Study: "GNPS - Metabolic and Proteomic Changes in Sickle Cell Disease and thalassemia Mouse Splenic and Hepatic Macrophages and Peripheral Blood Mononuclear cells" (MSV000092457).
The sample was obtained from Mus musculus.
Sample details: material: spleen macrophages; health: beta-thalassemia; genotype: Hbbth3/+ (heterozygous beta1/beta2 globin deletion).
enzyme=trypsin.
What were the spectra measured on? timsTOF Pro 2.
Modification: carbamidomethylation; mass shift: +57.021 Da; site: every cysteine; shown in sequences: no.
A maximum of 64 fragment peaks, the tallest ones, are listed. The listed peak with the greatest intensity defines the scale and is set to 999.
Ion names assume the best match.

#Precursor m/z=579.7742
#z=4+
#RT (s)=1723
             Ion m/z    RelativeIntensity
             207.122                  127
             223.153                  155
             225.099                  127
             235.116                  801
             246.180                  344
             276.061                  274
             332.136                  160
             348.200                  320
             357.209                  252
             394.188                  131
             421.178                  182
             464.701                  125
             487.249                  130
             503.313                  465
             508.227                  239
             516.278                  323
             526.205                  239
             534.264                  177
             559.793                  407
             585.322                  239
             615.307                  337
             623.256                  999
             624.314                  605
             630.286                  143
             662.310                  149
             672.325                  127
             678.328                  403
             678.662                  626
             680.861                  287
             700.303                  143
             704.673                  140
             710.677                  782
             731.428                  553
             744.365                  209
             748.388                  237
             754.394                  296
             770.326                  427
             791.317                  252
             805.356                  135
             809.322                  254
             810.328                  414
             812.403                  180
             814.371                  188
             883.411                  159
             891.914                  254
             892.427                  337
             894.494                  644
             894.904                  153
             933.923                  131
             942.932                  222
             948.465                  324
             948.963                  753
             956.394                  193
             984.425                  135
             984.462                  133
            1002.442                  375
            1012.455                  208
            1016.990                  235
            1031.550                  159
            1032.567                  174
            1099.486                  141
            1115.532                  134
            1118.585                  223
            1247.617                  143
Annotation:
- 246.18: y2
- 503.31: y4
- 731.43: y6
- 894.49: y7
- 1031.55: y8
- 516.28: y8²⁺
- 1118.59: y9
- 559.79: y9²⁺
- 1247.62: y10
- 624.31: y10²⁺
- 680.86: y11²⁺
- 754.39: y12²⁺
- 891.91: y14²⁺
- 948.47: y15²⁺
- 1016.99: y16²⁺
- 678.33: y16³⁺
- 710.68: y17³⁺
- 421.18: b4
- 534.26: b5
- 809.32: b7
- 956.39: b8
- 357.21: y3-H2O
- 615.31: y10-H2O²⁺
- 883.41: y14-NH3²⁺
- 791.32: b7-H2O
- 207.12: int. PH-CO
- 225.10: int. SH
- 235.12: int. PH
- 276.06: int. CD
- 348.20: int. PHL
- 526.21: int. HLCD
- 623.26: int. PHLCD
- 770.33: int. PHLCDF
- 678.66: y16³⁺+i
Assignment: ADPHLCDFLESHYLDKEVK (confidence 0.99)
Modified residues: only the fixed ones
Chemical formula: C103H154N26O33S
Theoretical neutral mass: 2315.0892 Da
Matched intensity: 67%
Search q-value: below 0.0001
Stretches of unproven order: A1-D2, C6-D7, L14-D15, K16-E17, V18-K19